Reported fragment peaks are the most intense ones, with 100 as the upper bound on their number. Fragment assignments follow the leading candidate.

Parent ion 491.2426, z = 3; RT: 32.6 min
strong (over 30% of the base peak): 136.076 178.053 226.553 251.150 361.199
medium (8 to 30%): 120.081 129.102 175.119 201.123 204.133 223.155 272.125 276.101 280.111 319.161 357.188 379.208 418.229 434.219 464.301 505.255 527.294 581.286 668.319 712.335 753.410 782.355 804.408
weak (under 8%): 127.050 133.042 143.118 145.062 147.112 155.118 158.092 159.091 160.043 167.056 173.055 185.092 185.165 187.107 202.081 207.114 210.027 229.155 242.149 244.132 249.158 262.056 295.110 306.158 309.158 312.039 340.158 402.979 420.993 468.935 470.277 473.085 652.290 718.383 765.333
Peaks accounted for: y(1) (175.119), y(2) (306.158), y(3) (434.219), y(4) (505.255), y(5) (668.319), y(6) (782.355), b(4) (357.188), b(5) (470.277), b(6) (527.294), b(8) (804.408), y(1)-NH3 (158.092), y(6)-NH3 (765.333), b(4)-NH3 (340.158), immonium Y (136.076)
Best candidate: KGGNIGYNYAQMR
Estimated confidence: 99%
Could also be: none in contention
PTMs: none; Formula: C63H98N20O19S; Error: +1.5 ppm; Intensity explained: 30%; Cleavages seen: 9 of 12; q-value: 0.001; Stretches of unproven order: K1-N4

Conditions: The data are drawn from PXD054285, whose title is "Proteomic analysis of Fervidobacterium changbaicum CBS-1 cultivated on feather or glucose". Biological source: Fervidobacterium changbaicum. Sample conditions: strain: CBS-1; genome: CP026721. Proteolytic enzyme: trypsin. Tandem mass spectra were obtained on Orbitrap Exploris 480.